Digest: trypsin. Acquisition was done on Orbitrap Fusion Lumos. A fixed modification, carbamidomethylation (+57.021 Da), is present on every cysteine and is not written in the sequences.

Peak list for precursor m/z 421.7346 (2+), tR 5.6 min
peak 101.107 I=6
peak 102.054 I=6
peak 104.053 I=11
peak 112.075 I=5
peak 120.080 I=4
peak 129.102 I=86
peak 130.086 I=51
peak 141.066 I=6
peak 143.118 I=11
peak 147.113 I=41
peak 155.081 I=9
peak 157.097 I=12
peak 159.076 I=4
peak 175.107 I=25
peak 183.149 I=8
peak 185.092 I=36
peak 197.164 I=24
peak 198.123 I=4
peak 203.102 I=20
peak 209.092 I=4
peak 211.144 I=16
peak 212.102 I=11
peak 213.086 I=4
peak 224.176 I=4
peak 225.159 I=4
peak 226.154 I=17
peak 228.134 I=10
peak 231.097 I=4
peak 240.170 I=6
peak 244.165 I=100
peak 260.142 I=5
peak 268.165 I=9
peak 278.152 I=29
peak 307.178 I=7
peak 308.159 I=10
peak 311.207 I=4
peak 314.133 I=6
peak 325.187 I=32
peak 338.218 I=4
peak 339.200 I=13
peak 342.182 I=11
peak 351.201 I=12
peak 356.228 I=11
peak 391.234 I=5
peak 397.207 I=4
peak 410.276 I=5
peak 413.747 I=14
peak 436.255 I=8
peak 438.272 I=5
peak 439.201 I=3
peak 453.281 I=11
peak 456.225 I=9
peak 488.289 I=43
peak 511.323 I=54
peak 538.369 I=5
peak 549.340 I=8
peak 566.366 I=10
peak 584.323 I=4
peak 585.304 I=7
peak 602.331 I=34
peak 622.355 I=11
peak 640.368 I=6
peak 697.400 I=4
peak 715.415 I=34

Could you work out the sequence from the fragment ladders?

Taking the precursor at m/z 421.7346 with its charge of 2+, we get a neutral mass of 841.455 Da.

We read the y series from the C-terminus, starting from water plus a proton (19.018):
y1 147.113: +128.095 = K
y2 244.165: +97.052 = P
y? 511.323: +267.158 = a gap, left open
y? 640.368: +129.045 = E
From: last y ion; to: whole peptide (MH+); difference: 202.09 = a gap that could be A + M, or T + T

Reading, N- to C-terminus: [202.09]E[267.158]PK (unresolved stretches are given as masses).

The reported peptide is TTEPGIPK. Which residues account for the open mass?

TT accounts for the 202.09 gap (calc. 202.095).
PGI accounts for the 267.158 gap (calc. 267.158).
Calculated mass 841.455 Da; observed 841.455 Da.

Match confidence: 98%
Peak assignments:
101.107 immonium K
102.054 immonium E
129.102 y1-H2O
130.086 y1-NH3
147.113 y1
175.107 a2
185.092 b2-H2O
203.102 b2
226.154 y2-H2O
244.165 y2
268.165 internal-PGI
314.133 b3-H2O
397.207 internal-EPGI
511.323 y5
622.355 y6-H2O
640.368 y6